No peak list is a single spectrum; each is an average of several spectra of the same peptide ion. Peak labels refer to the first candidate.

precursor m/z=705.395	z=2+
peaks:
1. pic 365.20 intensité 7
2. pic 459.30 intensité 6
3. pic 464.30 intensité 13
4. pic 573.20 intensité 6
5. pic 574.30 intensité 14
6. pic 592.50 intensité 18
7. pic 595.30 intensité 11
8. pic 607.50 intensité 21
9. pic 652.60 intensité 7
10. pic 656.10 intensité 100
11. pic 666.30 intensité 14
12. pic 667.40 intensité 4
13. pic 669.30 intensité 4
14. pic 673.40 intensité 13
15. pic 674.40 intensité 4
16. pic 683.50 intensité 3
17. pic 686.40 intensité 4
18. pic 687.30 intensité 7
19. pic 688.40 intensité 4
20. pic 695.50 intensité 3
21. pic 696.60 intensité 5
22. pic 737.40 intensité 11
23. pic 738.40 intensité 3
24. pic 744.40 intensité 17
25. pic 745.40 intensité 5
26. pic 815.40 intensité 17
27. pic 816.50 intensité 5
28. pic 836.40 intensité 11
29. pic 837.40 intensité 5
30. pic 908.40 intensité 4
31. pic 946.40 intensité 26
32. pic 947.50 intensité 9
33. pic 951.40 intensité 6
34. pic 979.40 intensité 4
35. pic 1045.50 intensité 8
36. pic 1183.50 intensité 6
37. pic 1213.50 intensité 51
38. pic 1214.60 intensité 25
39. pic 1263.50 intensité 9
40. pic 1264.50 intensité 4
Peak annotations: 365.20: b4 | 459.30: y4 | 464.30: b5 | 574.30: y5 | 595.30: b6 | 607.50: y12^2 | 656.10: y13^2 | 666.30: b7 | 667.40: b7 M+1 | 673.40: y6 | 674.40: y6 M+1 | 737.40: b8 | 738.40: b8 M+1 | 744.40: y7 | 745.40: y7 M+1 | 815.40: y8 | 816.50: y8 M+1 | 836.40: b9 | 837.40: b9 M+1 | 946.40: y9 | 947.50: y9 M+1 | 951.40: b10 | 1045.50: y10 | 1213.50: y12 | 1214.60: y12 M+1 | 1263.50: b13 | 1264.50: b13 M+1
Assignment: VPPAVMAAVDQALK (prob. 99%)
Mods: none
Theoretical neutral mass: 1408.7748 Da
Share of listed intensity explained: 85%
Source protein: Peroxisomal 2,4-dienoyl-CoA reductase [(3E)-enoyl-CoA-producing] (Decr2, Q9Z2M4)
Position in protein: 89-102
Order taken from the database: P3-A4, Q11-L13

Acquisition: The biological material was derived from Rattus norvegicus. For these spectra the fragmentation method was CID. Fragments were measured at unit resolution, so match them within 0.5 m/z.